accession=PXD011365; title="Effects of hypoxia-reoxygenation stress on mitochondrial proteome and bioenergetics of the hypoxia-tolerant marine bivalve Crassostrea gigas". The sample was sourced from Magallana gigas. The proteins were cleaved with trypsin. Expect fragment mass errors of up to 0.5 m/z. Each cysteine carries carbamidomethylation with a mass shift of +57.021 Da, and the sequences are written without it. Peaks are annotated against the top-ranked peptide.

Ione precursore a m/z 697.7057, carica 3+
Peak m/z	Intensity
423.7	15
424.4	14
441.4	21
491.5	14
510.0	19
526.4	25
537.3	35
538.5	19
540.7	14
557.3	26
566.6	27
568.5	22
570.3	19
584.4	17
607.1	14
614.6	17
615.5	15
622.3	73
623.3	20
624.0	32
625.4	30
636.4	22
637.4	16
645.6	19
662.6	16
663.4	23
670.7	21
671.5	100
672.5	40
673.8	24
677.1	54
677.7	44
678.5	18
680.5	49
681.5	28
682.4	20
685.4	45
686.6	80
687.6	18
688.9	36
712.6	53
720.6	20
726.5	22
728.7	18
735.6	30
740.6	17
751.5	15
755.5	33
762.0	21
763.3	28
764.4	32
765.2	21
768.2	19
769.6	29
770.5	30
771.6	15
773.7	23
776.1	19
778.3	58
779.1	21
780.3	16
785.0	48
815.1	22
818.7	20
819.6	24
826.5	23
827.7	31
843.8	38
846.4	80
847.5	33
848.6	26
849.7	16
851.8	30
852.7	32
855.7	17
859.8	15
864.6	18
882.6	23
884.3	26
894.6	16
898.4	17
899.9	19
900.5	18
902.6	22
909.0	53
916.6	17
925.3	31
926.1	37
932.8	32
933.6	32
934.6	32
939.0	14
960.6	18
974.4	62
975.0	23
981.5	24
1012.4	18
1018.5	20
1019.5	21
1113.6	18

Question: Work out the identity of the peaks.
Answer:
  510.0 b8(2+)
  537.3 y5
  566.6 b9(2+)
  622.3 y16(3+)
  636.4 y6
  728.7 b12(2+)
  778.3 b13(2+)
  846.4 y8
  847.5 y8 iso1
  851.8 b14(2+)
  932.8 y16(2+)
  960.6 y9
  1018.5 b8

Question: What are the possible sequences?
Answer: NLHFTYLEINPLVFTGGR (98%)